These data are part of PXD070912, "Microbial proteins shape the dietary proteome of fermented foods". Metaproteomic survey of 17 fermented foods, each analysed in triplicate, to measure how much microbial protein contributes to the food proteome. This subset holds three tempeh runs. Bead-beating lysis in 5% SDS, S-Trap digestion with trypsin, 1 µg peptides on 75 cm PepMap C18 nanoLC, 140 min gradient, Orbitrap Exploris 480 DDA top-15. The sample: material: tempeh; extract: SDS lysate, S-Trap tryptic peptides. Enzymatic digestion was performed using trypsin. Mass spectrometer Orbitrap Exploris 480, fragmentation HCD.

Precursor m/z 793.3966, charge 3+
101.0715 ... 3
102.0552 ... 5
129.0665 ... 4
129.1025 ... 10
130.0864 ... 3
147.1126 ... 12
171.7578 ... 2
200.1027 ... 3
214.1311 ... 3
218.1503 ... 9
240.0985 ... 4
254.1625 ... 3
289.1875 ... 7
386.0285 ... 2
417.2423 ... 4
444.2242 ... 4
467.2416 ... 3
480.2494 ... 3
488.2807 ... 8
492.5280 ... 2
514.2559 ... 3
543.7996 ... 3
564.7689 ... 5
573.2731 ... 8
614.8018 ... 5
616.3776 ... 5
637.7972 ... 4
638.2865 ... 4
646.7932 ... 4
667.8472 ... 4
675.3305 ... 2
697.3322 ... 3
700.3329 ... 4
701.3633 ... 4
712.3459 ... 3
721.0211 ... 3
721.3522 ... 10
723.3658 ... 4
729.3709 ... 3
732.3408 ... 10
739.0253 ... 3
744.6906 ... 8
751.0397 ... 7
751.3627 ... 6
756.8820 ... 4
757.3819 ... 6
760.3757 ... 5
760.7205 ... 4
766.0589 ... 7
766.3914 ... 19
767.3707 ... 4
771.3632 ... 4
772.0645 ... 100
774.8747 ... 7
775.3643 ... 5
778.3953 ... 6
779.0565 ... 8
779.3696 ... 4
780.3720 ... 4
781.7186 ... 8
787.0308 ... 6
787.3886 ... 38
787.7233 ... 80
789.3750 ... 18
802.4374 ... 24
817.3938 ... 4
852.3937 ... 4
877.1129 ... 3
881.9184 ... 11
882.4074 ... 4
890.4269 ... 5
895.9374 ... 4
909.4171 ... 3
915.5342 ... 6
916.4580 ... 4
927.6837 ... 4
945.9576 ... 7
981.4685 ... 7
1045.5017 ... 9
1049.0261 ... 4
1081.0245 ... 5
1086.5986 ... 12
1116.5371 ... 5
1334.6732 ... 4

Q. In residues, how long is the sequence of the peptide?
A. 22 residues in total.

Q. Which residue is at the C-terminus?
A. Lysine, i.e. K.

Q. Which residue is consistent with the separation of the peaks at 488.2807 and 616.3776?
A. The separation is 128.0969, consistent with lysine (K) at residue mass 128.0950.

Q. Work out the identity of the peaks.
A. [(147.1126, "y1 +K"), (218.1503, "y2 +A"), (289.1875, "y3 +A"), (417.2423, "y4 +Q"), (488.2807, "y5 +A"), (616.3776, "y6 +K"), (802.4374, "y8 +GE"), (915.5342, "y9 +I"), (1086.5986, "y11 +GN"), (543.7996, "y11^2"), (1334.6732, "y13 +TM(+15.99)"), (667.8472, "y13^2"), (214.1311, "b2 +GR"), (444.2242, "b4 +TE"), (573.2731, "b5 +E"), (701.3633, "b6 +K"), (916.4580, "b8 +TN"), (646.7932, "b11^2 +QTM(+15.99)"), (732.3408, "b13^2 +GN"), (817.3938, "b15^2 +IG"), (881.9184, "b16^2 +E"), (945.9576, "b17^2 +K"), (981.4685, "b18^2 +A"), (1045.5017, "b19^2 +Q"), (1081.0245, "b20^2 +A"), (1116.5371, "b21^2 +A"), (129.1025, "y1-H2O"), (130.0864, "y1-NH3"), (723.3658, "y14-NH3^2"), (564.7689, "b10-NH3^2"), (637.7972, "b11-H2O^2"), (638.2865, "b11-NH3^2"), (780.3720, "b14-NH3^2"), (772.0645, "precursor-CH4SO^3"), (787.3886, "precursor-H2O^3"), (787.7233, "precursor-NH3^3"), (200.1027, "int. AQ"), (101.0715, "immonium Q"), (102.0552, "immonium E")]

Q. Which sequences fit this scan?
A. GRTEEKTNQTM(+15.99)GNIGEKAQAAK (very strong, 99%)

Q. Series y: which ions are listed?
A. y1, y2, y3, y4, y5, y6, y8, y9, y11 and y13.